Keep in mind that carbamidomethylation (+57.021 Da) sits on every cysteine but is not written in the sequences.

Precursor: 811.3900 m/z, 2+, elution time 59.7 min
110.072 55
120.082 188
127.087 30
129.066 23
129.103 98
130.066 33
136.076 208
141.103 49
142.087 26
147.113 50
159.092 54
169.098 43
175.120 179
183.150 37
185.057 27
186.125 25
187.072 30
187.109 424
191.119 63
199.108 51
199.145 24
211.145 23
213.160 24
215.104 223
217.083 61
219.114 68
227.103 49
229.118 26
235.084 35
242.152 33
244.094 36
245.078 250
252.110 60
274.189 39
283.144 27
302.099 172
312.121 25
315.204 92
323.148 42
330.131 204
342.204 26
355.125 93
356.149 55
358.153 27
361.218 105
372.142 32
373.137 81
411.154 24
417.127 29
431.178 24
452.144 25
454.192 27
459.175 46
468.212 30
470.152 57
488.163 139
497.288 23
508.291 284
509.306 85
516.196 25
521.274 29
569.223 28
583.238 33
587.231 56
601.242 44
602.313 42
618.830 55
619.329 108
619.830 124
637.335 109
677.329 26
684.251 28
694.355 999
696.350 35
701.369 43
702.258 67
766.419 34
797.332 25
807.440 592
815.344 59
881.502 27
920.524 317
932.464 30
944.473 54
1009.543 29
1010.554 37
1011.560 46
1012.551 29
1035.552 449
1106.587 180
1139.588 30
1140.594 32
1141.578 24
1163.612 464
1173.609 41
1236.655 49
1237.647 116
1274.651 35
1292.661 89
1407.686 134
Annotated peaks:
175.120 y1
274.189 y2
361.218 y3
508.291 y4
637.335 y5
694.355 y6
807.440 y7
920.524 y8
1035.552 y9
1106.587 y10
1163.612 y11
1292.661 y12
1407.686 y13
215.104 b2
330.131 b3
459.175 b4
516.196 b5
587.231 b6
702.258 b7
815.344 b8
619.329 y5-H2O
677.329 y6-NH3
1274.651 y12-H2O
312.121 b3-H2O
569.223 b6-H2O
684.251 b7-H2O
797.332 b8-H2O
187.109 a2
431.178 a4
129.066 int(GA)
187.072 int(EG)
217.083 int(DE-CO)
229.118 int(DL)
244.094 int(GAD)
245.078 int(DE)
302.099 int(DEG)
342.204 int(DLL)
373.137 int(DEGA)
120.082 F immonium
Interpretation: DVDEGADLLGEFSVR
Certainty: very strong, 99%
Lower-ranked matches: nothing close
Protein: C-Jun-amino-terminal kinase-interacting protein 3 (MAPK8IP3, Q9UPT6) | Taxon: Homo sapiens | Stretches of unproven order: D1-V2

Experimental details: Derived from Homo sapiens. Method used for fragmentation: HCD.